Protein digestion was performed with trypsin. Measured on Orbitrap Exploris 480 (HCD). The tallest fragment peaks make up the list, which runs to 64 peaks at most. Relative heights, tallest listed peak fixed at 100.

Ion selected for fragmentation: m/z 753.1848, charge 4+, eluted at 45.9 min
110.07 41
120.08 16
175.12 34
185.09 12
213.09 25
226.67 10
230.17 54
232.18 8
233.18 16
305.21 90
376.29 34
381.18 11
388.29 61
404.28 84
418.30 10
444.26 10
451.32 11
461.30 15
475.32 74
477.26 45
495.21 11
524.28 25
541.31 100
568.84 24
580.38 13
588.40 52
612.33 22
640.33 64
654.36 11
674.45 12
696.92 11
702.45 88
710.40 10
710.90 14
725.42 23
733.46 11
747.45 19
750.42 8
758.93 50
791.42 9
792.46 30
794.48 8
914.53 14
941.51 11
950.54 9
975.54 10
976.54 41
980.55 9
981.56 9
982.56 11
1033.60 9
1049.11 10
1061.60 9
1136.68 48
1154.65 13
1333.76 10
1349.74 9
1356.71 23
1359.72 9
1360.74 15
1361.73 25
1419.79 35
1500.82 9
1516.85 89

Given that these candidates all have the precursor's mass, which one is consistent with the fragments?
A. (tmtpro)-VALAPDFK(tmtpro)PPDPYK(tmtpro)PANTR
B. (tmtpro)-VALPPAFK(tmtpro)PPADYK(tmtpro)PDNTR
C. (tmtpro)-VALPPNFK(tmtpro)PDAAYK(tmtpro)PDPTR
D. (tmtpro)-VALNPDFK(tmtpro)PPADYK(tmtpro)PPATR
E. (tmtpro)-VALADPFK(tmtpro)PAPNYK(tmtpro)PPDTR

Best fit: D
Ion matches (b and y): 4 for A, 4 for B, 4 for C, 17 for D and 4 for E.

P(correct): 0.99
Annotated peaks: {"120.08": "Imm-F", "175.12": "y1", "185.09": "int PD-CO", "213.09": "int PD", "305.21": "intact tag", "376.29": "a1", "381.18": "int PPAD", "404.28": "b1", "444.26": "y4", "475.32": "b2", "524.28": "y5-NH3", "541.31": "y5", "568.84": "y7(2+)", "580.38": "int FK(tmtpro)", "588.40": "b3", "674.45": "a4", "702.45": "b4", "710.40": "y10(2+)", "710.90": "y10(2+)+i", "747.45": "b8(2+)", "750.42": "y11-NH3(2+)", "758.93": "y11(2+)", "792.46": "int PDFK(tmtpro)", "914.53": "b6", "976.54": "int PPADYK(tmtpro)", "1033.60": "a7", "1061.60": "b7", "1136.68": "y7", "1154.65": "y15(2+)", "1419.79": "y10", "1516.85": "y11"}